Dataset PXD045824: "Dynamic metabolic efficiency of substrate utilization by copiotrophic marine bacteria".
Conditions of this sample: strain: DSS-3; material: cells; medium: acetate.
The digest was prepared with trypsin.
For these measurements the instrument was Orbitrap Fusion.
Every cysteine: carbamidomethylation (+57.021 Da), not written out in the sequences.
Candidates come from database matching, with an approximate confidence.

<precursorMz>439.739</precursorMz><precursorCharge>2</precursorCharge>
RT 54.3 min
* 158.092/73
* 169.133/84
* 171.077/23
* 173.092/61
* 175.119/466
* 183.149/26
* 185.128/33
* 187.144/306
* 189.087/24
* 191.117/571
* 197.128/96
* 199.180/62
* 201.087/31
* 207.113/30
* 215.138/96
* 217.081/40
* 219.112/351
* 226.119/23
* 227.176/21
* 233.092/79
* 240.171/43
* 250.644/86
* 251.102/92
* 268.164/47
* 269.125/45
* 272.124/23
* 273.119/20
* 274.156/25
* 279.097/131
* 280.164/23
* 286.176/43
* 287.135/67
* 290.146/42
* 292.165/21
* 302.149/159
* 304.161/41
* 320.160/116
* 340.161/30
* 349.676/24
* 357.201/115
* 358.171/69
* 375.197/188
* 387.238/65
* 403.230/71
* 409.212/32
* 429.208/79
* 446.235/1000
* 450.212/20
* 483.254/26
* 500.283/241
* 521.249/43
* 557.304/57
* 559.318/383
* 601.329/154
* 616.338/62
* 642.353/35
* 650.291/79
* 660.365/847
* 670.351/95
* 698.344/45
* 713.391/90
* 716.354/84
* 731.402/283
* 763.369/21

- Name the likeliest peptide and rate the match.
  FATIAAER (prob. 99%)

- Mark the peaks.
  158.092 [y1-NH3+], 173.092 [int. AT], 175.119 [y1+], 185.128 [int. IA], 187.144 [int. TI-CO], 191.117 [a2+], 197.128 [int. TI-H2O], 201.087 [int. AE], 215.138 [int. TI], 219.112 [b2+], 268.164 [int. ATI-H2O], 272.124 [int. AAE], 280.164 [y5++], 286.176 [int. ATI], 287.135 [y2-NH3+], 292.165 [a3+], 302.149 [b3-H2O+], 304.161 [y2+], 320.160 [b3+], 357.201 [y7-H2O++], 358.171 [y3-NH3+], 375.197 [y3+], 429.208 [y4-NH3+], 446.235 [y4+], 557.304 [b6-H2O+], 559.318 [y5+], 642.353 [y6-H2O+], 660.365 [y6+], 713.391 [y7-H2O+], 731.402 [y7+]
Another precursor seems to contribute: YDTPLDR/2 at m/z 440.21, with 279.097 [b2+], 290.146 [y2+], 403.230 [y3+], 500.283 [y4+], 601.329 [y5+], 716.354 [y6+]